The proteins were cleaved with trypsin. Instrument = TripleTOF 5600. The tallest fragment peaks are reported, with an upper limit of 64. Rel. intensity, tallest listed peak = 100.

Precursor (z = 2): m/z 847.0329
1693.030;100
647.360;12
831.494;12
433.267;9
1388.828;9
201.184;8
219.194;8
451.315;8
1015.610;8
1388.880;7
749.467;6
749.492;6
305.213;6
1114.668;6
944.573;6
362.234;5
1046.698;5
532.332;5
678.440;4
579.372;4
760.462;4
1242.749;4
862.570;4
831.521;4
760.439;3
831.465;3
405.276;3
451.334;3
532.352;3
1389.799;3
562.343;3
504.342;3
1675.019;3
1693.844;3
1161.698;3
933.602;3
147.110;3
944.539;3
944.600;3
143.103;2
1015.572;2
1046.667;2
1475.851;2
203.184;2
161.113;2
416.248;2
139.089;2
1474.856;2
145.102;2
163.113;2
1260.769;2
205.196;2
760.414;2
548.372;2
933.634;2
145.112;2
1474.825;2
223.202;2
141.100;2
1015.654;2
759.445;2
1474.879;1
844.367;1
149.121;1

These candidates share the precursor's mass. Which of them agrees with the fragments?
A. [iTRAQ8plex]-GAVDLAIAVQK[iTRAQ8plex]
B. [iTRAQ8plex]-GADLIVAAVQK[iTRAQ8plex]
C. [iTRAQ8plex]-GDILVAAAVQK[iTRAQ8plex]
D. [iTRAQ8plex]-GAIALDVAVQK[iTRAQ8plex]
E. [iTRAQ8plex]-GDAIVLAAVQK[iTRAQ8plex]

[iTRAQ8plex]-GAVDLAIAVQK[iTRAQ8plex] (A).

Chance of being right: 99%
Ion assignments: 305.21 intact tag, 362.23 b1, 405.28 a2, 433.27 b2, 451.32 y1, 504.34 a3, 532.33 b3, 562.34 y2-NH3, 579.37 y2, 647.36 b4, 678.44 y3, 749.49 y4, 760.46 b5, 831.49 b6, 862.57 y5, 933.60 y6, 944.57 b7, 1015.61 b8, 1046.70 y7, 1114.67 b9, 1161.70 y8, 1242.75 b10, 1260.77 y9